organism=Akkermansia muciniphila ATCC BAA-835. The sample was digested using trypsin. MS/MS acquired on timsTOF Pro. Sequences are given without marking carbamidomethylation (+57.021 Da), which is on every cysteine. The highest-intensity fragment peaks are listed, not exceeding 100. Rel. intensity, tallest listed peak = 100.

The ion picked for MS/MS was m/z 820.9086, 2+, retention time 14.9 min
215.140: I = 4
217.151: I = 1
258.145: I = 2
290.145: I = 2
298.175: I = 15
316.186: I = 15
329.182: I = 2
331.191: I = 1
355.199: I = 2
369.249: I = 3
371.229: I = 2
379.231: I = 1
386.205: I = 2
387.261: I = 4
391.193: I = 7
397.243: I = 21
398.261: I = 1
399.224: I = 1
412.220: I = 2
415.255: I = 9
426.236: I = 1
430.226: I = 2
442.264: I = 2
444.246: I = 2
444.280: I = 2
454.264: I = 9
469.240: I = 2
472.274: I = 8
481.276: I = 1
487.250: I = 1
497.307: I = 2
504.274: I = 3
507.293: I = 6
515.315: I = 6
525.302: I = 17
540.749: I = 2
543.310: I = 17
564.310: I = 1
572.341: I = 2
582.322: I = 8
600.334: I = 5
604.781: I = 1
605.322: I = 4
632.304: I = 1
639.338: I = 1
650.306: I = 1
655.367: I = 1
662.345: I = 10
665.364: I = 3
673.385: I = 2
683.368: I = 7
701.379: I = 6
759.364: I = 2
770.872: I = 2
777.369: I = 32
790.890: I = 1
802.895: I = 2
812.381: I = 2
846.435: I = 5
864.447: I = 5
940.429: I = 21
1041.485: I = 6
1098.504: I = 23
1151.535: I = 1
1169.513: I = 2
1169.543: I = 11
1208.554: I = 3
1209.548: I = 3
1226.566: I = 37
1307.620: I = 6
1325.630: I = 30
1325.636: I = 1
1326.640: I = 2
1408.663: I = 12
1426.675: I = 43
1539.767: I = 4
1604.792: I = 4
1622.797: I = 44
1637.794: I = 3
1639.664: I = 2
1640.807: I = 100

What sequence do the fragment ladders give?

Precursor (2+) at m/z 820.9086: neutral mass 1639.803 Da.

Series: y; read from: C-terminus; start: water plus a proton (19.018):
y2 290.145: +271.127 = maybe D + R; order not shown
y3 391.193: +101.048 = T
y4 504.274: +113.081 = L/I
y5 605.322: +101.048 = T
y6 662.345: +57.023 = G
y7 777.369: +115.024 = a mass that would fit D
y8 940.429: +163.060 = Y
y9 1041.485: +101.056 = T
y10 1098.504: +57.019 = G
y11 1169.543: +71.039 = A
y12 1226.566: +57.023 = G
y13 1325.636: +99.070 = V
y14 1426.675: +101.039 = T
y15 1539.767: +113.092 = L/I
From the final y ion to the whole peptide (MH+): 101.04 = T

b series | from N-terminus | start H+ (1.007):
b2 215.140: +214.133 = maybe L/I + T; order not shown
b3 316.186: +101.046 = T
b4 415.255: +99.069 = V
b5 472.274: +57.019 = G
b6 543.310: +71.036 = A
b7 600.334: +57.024 = G
b8 701.379: +101.045 = T
b9 864.447: +163.068 = Y

Sequence with mass gaps: TLTVGAGTY(115.024 Da)GTLT(271.127 Da). I and L are not distinguished.

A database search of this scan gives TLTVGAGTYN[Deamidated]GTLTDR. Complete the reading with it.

N[Deamidated] accounts for the 115.024 gap (calc. 115.027).
DR accounts for the 271.127 gap (calc. 271.128).
Total: 1639.805 Da calculated, 1639.803 Da from the precursor.

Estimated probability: 0.99
Explained peaks: 1640.807 is precursor; 1426.675 is y14; 1226.566 is y12; 777.369 is y7; 1098.504 is y10; 940.429 is y8; 397.243 is b4-H2O; 525.302 is b6-H2O; 543.310 is b6; 298.175 is b3-H2O; 316.186 is b3; 1408.663 is y14-H2O; 1169.543 is y11; 662.345 is y6; 415.255 is b4; 454.264 is b5-H2O; 472.274 is b5; 582.322 is b7-H2O; 391.193 is y3; 683.368 is b8-H2O; 515.315 is a6; 1307.620 is y13-H2O; 701.379 is b8; 1041.485 is y9; 846.435 is b9-H2O; 600.334 is b7; 864.447 is b9; 387.261 is a4; 605.322 is y5; 1539.767 is y15; 215.140 is b2; 1209.548 is y12-NH3; 504.274 is y4; 1208.554 is y12-H2O; 290.145 is y2; 258.145 is int. TVG; 371.229 is int. LTVG; 812.381 is precursor-NH3++; 329.182 is int. TVGA; 444.280 is a5; 572.341 is a7; 1326.640 is y13 13C; 673.385 is a8; 759.364 is y7-H2O; 540.749 is y10-H2O++; 487.250 is y4-NH3; 1151.535 is y11-H2O; 1325.636 is y13; 604.781 is y12-H2O++